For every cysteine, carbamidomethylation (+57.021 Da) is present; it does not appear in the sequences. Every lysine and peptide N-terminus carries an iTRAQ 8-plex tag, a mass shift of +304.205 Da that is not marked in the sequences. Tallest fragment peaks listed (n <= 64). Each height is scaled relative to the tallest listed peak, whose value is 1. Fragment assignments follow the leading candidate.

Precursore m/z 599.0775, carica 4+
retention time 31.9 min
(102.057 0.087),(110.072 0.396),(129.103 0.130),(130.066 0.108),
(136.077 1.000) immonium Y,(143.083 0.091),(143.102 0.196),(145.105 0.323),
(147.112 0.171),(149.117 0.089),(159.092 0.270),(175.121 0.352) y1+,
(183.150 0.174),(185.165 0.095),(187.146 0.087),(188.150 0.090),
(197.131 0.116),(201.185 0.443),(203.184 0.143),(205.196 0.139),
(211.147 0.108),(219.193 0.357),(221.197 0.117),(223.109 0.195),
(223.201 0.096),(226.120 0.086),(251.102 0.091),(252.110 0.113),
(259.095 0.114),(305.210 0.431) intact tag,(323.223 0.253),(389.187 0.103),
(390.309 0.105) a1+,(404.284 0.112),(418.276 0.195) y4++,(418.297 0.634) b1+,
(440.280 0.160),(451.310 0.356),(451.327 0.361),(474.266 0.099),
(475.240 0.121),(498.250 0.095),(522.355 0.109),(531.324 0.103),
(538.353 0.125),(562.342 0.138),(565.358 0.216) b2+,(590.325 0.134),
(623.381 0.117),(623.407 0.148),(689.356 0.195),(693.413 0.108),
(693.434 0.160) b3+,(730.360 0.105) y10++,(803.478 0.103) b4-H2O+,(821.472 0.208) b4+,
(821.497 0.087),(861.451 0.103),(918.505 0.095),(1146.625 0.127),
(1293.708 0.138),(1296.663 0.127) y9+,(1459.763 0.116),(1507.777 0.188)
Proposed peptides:
1. LFQQIYSDGSDEVKR (0.99)
PTMs: only the fixed ones
Formula: C92[13C]14H169N27[15N]2O33
Theoretical neutral mass: 2392.2848 Da
Explained intensity: 31%
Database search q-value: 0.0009
Precursor neutral mass: 2392.281 Da
Residues whose order the peaks leave open: S7-D11, E12-K14

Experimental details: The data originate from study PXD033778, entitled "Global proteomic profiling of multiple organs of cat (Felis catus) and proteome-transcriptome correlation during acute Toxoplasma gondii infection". The sample was obtained from Felis catus. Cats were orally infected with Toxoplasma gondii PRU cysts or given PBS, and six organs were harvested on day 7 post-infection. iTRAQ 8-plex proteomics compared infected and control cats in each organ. Sample conditions: time: 7 days post-infection. The sample was digested using trypsin. These spectra were measured on TripleTOF 5600.